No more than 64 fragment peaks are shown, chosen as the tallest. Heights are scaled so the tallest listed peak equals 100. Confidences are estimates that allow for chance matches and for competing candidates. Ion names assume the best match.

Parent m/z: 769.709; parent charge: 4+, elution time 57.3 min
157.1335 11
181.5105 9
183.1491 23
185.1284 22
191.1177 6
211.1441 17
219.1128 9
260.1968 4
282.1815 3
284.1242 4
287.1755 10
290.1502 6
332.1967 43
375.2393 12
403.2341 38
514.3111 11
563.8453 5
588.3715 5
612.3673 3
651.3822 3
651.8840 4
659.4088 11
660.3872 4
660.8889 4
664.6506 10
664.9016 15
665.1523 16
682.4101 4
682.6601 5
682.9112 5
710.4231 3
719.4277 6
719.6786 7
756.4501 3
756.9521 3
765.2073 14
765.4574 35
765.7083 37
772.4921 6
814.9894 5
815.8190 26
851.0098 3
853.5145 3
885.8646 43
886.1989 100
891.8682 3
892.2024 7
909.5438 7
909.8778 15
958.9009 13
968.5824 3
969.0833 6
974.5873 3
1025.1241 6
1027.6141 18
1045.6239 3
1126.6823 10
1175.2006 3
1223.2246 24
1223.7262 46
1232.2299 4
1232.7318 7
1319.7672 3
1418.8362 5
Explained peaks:
157.1335 → a2
183.1491 → int. PL-CO
185.1284 → b2
191.1177 → int. AF-CO
211.1441 → int. PL
219.1128 → int. AF
260.1968 → y2
282.1815 → int. APL
284.1242 → int. PDA
290.1502 → int. AFA
332.1967 → b3
375.2393 → a4
403.2341 → b4
514.3111 → y11-H2O(2+)
563.8453 → y12-H2O(2+)
588.3715 → y6
651.8840 → y14(2+)
659.4088 → y7
710.4231 → b7
765.2073 → precursor-H2O(4+)
765.4574 → precursor-NH3(4+)
765.7083 → precursor-NH3(4+)+i
772.4921 → y8
891.8682 → y27(3+)
892.2024 → y27(3+)+i
968.5824 → y20-H2O(2+)
969.0833 → y20-NH3(2+)
974.5873 → y10
1025.1241 → y21-H2O(2+)
1027.6141 → y11-H2O
1045.6239 → y11
1126.6823 → y12-H2O
1175.2006 → y24-NH3(2+)
1223.2246 → y25-H2O(2+)
1223.7262 → y25-NH3(2+)
1232.2299 → y25(2+)
1232.7318 → y25(2+)+i
Candidate: LAFAPLPDALLIRPAITSAVATTIASAAVIK
Estimated confidence: 90%
Matched intensity: 59%
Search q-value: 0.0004
Measured neutral mass: 3074.807 Da

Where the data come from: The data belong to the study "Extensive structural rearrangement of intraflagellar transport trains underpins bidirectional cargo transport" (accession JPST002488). The analysed material came from Chlamydomonas reinhardtii. Sample conditions: strain: CC-4422 (dhc1b-3, mt+); genotype: dhc1b-3 temperature-sensitive dynein-2 heavy chain mutant; material: cilia; treatment: 34 °C for 10 hours, in situ DSSO cross-linking; medium: Tris-acetate-phosphate (TAP); extract: DSSO cross-linked peptides, size exclusion chromatography fraction; fraction: SEC A4. Protein cleavage by trypsin. Source instrument: Orbitrap Eclipse.